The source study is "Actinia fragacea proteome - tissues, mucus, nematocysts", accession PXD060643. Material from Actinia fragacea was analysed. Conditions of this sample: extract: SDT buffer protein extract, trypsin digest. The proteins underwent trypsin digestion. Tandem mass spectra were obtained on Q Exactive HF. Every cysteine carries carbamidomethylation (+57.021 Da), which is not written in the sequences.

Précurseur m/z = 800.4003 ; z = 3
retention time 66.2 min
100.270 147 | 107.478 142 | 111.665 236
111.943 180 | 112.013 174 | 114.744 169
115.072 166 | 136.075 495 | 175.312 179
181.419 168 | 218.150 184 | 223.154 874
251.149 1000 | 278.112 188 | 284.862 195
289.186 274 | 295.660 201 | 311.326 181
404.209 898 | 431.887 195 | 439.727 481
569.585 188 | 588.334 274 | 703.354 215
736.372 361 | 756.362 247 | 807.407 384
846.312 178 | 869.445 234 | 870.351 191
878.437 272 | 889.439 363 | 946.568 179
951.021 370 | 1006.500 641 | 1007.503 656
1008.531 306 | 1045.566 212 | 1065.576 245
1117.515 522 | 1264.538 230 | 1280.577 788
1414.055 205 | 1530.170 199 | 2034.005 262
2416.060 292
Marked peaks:
218.150 → y2 +AK
289.186 → y3 +A
588.334 → y6 +DLA
703.354 → y7 +D
889.439 → y8 +W
1117.515 → y10 +NN
1280.577 → y11 +Y
251.149 → b2 +HI
736.372 → b7
807.407 → b8 +A
404.209 → b8++
878.437 → b9 +A
439.727 → b9++
1006.500 → b10 +Q
223.154 → a2
278.112 → internal YN
136.075 → immonium Y
1007.503 → b10 isotope
Suggested sequence: HIPGSPFAAQIYNNWDDLAAAK, 0.99
Molecular formula: C110H159N29O32; Theoretical neutral mass: 2398.1706 Da; Share of listed intensity explained: 60%; Bond coverage: 12 of 21; Order not shown by the fragments: H1-I2, P3-F7, D17-A19, A21-K22